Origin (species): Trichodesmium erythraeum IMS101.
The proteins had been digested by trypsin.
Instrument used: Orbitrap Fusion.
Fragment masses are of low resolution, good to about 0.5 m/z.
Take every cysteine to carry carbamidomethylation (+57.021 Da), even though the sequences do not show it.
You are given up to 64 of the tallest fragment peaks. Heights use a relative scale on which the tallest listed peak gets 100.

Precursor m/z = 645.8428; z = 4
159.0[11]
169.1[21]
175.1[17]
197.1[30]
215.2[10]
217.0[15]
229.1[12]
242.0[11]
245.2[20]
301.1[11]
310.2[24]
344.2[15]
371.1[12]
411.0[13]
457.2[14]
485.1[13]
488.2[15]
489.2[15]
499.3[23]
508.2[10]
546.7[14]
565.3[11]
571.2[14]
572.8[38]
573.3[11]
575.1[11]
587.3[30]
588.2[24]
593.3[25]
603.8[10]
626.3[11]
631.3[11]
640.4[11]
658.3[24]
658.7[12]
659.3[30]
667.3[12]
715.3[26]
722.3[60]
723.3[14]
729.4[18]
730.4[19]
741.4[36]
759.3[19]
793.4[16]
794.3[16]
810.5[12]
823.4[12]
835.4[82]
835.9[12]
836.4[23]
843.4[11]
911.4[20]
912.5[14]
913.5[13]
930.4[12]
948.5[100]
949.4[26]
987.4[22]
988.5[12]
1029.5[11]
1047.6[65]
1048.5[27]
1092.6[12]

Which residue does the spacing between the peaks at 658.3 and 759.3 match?
The distance between the peaks is 101.0, which fits the residue mass of threonine (T), 101.0.

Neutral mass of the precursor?
The value is 2579.342 Da, the product of (m/z − 1.00728) and 4.

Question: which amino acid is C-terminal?
K, lysine.

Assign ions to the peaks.
499.3 → y4
793.4 → y6 +FM(+15.99)
1092.6 → y9 +DAI
667.3 → y11 2+ +QI
911.4 → y15 2+
488.2 → b4
587.3 → b5 +V
658.3 → b6 +A
759.3 → b7 +T
987.4 → b9 +LD
741.4 → b7-H2O
988.5 → b9 13C

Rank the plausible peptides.
1) TRDDVATLDFLQIDAIFM(+15.99)PVRK 99%

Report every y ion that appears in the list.
y4, y6, y9, y11 and y15.